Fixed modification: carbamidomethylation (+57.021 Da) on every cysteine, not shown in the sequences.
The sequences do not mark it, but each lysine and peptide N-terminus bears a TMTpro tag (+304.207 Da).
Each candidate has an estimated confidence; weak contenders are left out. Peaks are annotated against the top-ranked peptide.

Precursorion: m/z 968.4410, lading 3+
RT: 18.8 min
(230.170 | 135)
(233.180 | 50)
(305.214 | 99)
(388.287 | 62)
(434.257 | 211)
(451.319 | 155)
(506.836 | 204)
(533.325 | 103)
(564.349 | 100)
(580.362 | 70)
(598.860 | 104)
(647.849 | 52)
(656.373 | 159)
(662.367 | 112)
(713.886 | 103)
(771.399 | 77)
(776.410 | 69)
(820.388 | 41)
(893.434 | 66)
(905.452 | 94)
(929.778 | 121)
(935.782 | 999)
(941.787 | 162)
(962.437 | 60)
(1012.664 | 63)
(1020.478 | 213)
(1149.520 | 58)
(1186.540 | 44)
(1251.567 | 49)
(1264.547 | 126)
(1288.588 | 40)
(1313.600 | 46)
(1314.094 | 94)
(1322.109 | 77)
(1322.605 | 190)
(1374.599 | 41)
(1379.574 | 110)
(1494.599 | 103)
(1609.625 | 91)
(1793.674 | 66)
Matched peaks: y1 +K (451.319); y2 +E (580.362); y3 +K (1012.664); y3 2+ (506.836); y4 2+ +D (564.349); y5 2+ +S(ph) (647.849); y8 2+ +DDD (820.388); b1 +E (434.257); b2 +V (533.325); b3 +E (662.367); b4 +N (776.410); b5 +E (905.452); b6 +D (1020.478); b7 +E (1149.520); b8 +D (1264.547); b9 +D (1379.574); b10 +D (1494.599); b11 +D (1609.625); y5-H3PO4 2+ (598.860); y6-H3PO4 2+ (656.373); y7-H3PO4 2+ (713.886); y8-H3PO4 2+ (771.399); y10-H3PO4 2+ (893.434); y15-H3PO4 2+ (1186.540); b13-H3PO4 (1793.674); precursor-H3PO4 3+ (935.782); precursor-H2O 3+ (962.437); tag ion (305.214)
Top hit: EVENEDEDDDDS(ph)DKEK, near certain, 99%
Mods: phosphorylation on S12; Elemental formula: C97[13C]21H187N22[15N]6O53P; Calculated mass: 2902.3063 Da; Precursor mass error: -1.7 ppm; Share of listed intensity explained: 78%; Bonds covered: 15 of 15; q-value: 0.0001; Protein: BRCA2 and CDKN1A-interacting protein (BCCIP, Q9P287)

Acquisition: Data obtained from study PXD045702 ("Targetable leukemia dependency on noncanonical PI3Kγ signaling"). The sample was prepared from Homo sapiens. Sample conditions: extract: phosphopeptide enrichment (Fe-NTA). The proteins had been digested by trypsin. Instrument: Orbitrap Fusion Lumos, HCD.